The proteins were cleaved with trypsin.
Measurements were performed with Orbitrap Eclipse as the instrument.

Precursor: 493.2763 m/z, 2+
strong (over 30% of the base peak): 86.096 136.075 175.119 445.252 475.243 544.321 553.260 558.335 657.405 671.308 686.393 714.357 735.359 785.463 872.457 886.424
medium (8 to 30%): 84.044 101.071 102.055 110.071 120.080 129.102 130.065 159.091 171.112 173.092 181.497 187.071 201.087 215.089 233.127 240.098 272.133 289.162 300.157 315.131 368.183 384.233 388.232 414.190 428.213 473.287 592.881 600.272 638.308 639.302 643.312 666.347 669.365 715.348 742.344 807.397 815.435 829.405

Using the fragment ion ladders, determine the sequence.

The 2+ precursor at m/z 493.2763 corresponds to a neutral mass of 984.538 Da.

From the C-terminus, the y series, with water plus one proton (19.018) as its origin:
y1 175.119: +156.101 = R
y2 289.162: +114.043 = N
y3 388.232: +99.070 = V
y4 445.252: +57.020 = G
y5 558.335: +113.083 = L/I
y6 686.393: +128.058 = Q
y7 815.435: +129.042 = E
y8 872.457: +57.022 = G
From the last y ion up to MH+: 113.09 = L/I

b series, N-terminal residue first, counted from a proton (1.007):
b2 171.112: +170.105 = a gap consistent with A + V, or G + L/I
b3 300.157: +129.045 = E
b4 428.213: +128.056 = Q

The spectrum is assigned to LGEQLGVNR, calculated mass 984.535 Da. Caveat: nothing in these steps tells L from I.

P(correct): 99%
Identified fragments: immonium E-H2O (84.04), immonium L/I (86.10), immonium Q (101.07), immonium E (102.06), b2+ (171.11), y1+ (175.12), y2-NH3+ (272.13), y2+ (289.16), b3+ (300.16), int. GEQ (315.13), y3+ (388.23), b4+ (428.21), y4+ (445.25), y5+ (558.34), y6-NH3+ (669.37), y6+ (686.39), y7+ (815.44), y8+ (872.46)
Apparently also in the isolation window: RPC[Carbamidomethyl]WAAPYHYR, 3+, precursor 492.90. Ions: b3+ (414.19), y3+ (475.24), b4+ (600.27), y4+ (638.31), b5+ (671.31), y5+ (735.36), b6+ (742.34)